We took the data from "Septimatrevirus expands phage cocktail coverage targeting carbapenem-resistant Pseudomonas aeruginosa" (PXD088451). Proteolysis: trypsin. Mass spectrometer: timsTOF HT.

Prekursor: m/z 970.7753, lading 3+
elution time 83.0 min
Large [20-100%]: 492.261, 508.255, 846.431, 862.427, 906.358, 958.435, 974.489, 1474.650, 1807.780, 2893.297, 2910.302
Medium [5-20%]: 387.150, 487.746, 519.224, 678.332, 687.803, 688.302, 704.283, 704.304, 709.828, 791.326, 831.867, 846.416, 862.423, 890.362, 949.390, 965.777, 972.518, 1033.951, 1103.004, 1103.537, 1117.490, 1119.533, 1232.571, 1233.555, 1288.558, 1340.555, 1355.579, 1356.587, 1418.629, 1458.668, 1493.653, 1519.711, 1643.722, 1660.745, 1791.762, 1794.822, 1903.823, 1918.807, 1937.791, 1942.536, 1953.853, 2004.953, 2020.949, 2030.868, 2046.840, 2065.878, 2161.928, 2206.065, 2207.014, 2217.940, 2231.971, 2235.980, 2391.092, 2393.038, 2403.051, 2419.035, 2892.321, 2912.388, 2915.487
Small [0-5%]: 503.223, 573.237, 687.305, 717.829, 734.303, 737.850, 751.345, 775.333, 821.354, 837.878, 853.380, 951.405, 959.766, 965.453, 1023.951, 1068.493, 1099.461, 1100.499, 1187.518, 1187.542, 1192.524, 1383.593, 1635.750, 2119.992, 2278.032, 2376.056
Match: SM[+15.9949]VNANASDPLSSTTWEEQPAWSVMR
Estimated probability: 0.99
PTMs: oxidation on M2
Formula: C123H188N34O44S2
Intensity explained: 48%
Bond coverage: 15 of 25
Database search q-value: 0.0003
Protein: Tail fiber protein (A0AB39AI84)
Neutral mass: 2909.304 Da
Matched peaks:
y7	846.431
p	2910.302
y4	492.261
b9	906.358
b15-H2O	1474.650
y8	974.489
b17	1807.780
y9	1103.537
y17	2004.953
b19-H2O	2046.840
y12	1519.711
b22	2419.035
y19	2207.014
y8 2+	487.746
y11 2+	709.828
y10	1232.571
EEQ internal	387.150
y15	1794.822
y11	1418.629
b20	2161.928
b8	791.326
b5	519.224
b7	704.304
b18-H2O	1918.807
y5	678.332
b16-H2O	1660.745
y20	2278.032
y18	2119.992
y12-H2O 2+	751.345
y21-H2O 2+	1187.542
b11-NH3	1099.461